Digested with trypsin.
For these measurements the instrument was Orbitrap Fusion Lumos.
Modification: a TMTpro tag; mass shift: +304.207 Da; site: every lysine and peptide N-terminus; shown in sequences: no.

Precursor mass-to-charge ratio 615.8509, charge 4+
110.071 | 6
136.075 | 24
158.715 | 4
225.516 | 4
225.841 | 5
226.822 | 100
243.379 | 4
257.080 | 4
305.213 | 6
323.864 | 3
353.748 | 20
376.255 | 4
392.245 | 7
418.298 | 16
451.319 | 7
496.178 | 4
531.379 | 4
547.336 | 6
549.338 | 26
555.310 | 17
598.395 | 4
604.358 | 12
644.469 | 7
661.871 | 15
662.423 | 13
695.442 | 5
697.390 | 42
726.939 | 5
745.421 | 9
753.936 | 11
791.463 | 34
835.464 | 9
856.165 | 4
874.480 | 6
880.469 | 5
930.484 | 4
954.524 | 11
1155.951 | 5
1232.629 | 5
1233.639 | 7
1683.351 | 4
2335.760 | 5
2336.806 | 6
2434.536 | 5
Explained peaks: 451.319 y1, 695.442 y3, 547.336 y6²⁺, 604.358 y7²⁺, 661.871 y8²⁺, 697.390 y9²⁺, 753.936 y10²⁺, 835.464 y11²⁺, 418.298 b1, 549.338 b2, 662.423 b3, 791.463 b4, 954.524 b5, 745.421 y10-NH3²⁺, 136.075 immonium Y, 305.213 intact tag
Peptide matches:
* LMLEYIADNERLPFK | 0.99
Modified residues: only the fixed ones; Molecular formula: C101[13C]14H184N22[15N]4O30S; Share of listed intensity explained: 49%; Bond coverage: 11 of 14; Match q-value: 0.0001; Residues whose order the peaks leave open: E10-L12, P13-F14